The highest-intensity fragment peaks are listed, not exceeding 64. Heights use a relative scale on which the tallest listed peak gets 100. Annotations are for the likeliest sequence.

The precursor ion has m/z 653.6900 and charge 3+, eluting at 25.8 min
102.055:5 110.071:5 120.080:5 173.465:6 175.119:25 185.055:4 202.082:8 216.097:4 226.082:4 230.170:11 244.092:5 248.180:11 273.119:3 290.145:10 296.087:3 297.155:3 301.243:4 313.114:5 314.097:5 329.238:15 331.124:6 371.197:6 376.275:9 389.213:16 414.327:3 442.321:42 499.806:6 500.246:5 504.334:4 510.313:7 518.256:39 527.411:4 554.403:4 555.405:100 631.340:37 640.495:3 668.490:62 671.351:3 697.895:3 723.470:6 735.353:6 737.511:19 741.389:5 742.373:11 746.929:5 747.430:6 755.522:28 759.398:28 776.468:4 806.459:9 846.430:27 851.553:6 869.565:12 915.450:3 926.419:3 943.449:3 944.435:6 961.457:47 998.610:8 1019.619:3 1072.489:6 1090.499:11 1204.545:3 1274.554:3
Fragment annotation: 175.12: y(1), 290.15: y(2), 389.21: y(3), 518.26: y(4), 631.34: y(5), 759.40: y(6), 846.43: y(7), 961.46: y(8), 1090.50: y(9), 1204.55: y(10), 329.24: b(1), 442.32: b(2), 555.41: b(3), 668.49: b(4), 755.52: b(5), 869.57: b(6), 998.61: b(7), 273.12: y(2)-NH3, 500.25: y(4)-H2O, 741.39: y(6)-H2O, 742.37: y(6)-NH3, 943.45: y(8)-H2O, 944.44: y(8)-NH3, 1072.49: y(9)-H2O, 1274.55: y(11)-NH3, 737.51: b(5)-H2O, 851.55: b(6)-H2O, 301.24: a(1), 414.33: a(2), 527.41: a(3), 640.50: a(4), 202.08: SN internal, 216.10: SQ internal, 226.08: NE-H2O internal, 244.09: NE internal, 313.11: SNE-H2O internal, 331.12: SNE internal, 102.06: immonium E, 230.17: intact tag
Interpretation: [TMT6plex]-VILLSNEN[Deamidated]SQIEVDR
Conf.: almost certain
Other possibilities: -
Mods: a TMT 6/10/11-plex tag on the N-terminus and deamidation on N8
Molecular formula: C81[13C]4H144N21[15N]O30
Theoretical neutral mass: 1958.0523 Da
Error: -2.1 ppm
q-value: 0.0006
Protein: E3 ubiquitin ligase complex SCF subunit (CTHT_0027110, G0S6W5)
Residues: 9-23
Taxon: Chaetomium thermophilum

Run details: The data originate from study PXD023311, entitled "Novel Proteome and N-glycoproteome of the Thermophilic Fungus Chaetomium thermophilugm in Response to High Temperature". The sample under study is from Thermochaetoides thermophila. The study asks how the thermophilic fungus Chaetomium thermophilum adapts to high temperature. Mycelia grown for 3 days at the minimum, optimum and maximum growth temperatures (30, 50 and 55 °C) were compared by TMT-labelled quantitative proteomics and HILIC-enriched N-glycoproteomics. The sample: strain: CGMCC 3.17990; material: mycelium; medium: CCM medium; time: 3 days growth; temperature: 30, 50 and 55 °C mixed in one TMT set; fraction: 7. The peptides come from proteins digested with trypsin. Measured on Q Exactive Plus (HCD).